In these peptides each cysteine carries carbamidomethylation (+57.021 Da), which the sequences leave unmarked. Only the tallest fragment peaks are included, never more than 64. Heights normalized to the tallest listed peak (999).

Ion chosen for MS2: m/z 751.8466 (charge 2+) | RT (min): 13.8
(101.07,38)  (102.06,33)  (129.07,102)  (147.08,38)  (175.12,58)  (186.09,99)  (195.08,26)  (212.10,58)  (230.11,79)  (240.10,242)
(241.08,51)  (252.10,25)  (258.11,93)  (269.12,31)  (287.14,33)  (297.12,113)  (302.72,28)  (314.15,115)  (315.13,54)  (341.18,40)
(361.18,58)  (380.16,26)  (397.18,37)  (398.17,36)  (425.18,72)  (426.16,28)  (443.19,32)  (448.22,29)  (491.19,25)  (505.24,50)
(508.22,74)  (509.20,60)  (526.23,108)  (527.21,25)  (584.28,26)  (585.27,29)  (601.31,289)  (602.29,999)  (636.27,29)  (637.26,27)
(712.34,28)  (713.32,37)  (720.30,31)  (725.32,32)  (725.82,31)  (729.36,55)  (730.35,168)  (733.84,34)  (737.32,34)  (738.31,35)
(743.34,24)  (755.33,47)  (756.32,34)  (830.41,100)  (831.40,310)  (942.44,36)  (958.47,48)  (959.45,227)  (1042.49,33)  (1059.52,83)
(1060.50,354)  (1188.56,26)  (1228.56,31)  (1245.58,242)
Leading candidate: EQGQTQTQPGSGQ(deam)R - 99%
Molecular formula: C58H95N21O26 | Monoisotopic mass: 1501.6757 Da | Matched intensity: 73% | Backbone bonds with an ion: 11 of 13 | From protein: Cornulin (CRNN, Q9UBG3) | Location: 373-386 | Taxon: Homo sapiens | Measured neutral mass: 1501.679 Da
Peak assignments:
(101.07,38)[Imm-Q]  (102.06,33)[a1]  (129.07,102)[unassigned]  (147.08,38)[unassigned]  (175.12,58)[y1]  (186.09,99)[QG internal]  (195.08,26)[unassigned]  (212.10,58)[unassigned]  (230.11,79)[a2]  (240.10,242)[b2-H2O]
(241.08,51)[b2-NH3]  (252.10,25)[unassigned]  (258.11,93)[b2]  (269.12,31)[unassigned]  (287.14,33)[a3]  (297.12,113)[b3-H2O]  (302.72,28)[unassigned]  (314.15,115)[QGQ internal]  (315.13,54)[b3]  (341.18,40)[unassigned]
(361.18,58)[y3]  (380.16,26)[unassigned]  (397.18,37)[unassigned]  (398.17,36)[unassigned]  (425.18,72)[b4-H2O]  (426.16,28)[b4-NH3]  (443.19,32)[b4]  (448.22,29)[y4]  (491.19,25)[unassigned]  (505.24,50)[y5]
(508.22,74)[unassigned]  (509.20,60)[unassigned]  (526.23,108)[b5-H2O]  (527.21,25)[b5-NH3]  (584.28,26)[y6-H2O]  (585.27,29)[y6-NH3]  (601.31,289)[unassigned]  (602.29,999)[y6]  (636.27,29)[unassigned]  (637.26,27)[unassigned]
(712.34,28)[y7-H2O]  (713.32,37)[y7-NH3]  (720.30,31)[unassigned]  (725.32,32)[unassigned]  (725.82,31)[unassigned]  (729.36,55)[unassigned]  (730.35,168)[y7]  (733.84,34)[unassigned]  (737.32,34)[unassigned]  (738.31,35)[unassigned]
(743.34,24)[unassigned]  (755.33,47)[b7-H2O]  (756.32,34)[b7-NH3]  (830.41,100)[unassigned]  (831.40,310)[y8]  (942.44,36)[y9-NH3]  (958.47,48)[unassigned]  (959.45,227)[y9]  (1042.49,33)[y10-H2O]  (1059.52,83)[unassigned]
(1060.50,354)[y10]  (1188.56,26)[y11]  (1228.56,31)[y12-NH3]  (1245.58,242)[y12]

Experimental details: This one is from Homo sapiens. Sample conditions: material: saliva; clinical group: healthy; fraction: 6. enzyme=trypsin. How were the ions fragmented? By HCD.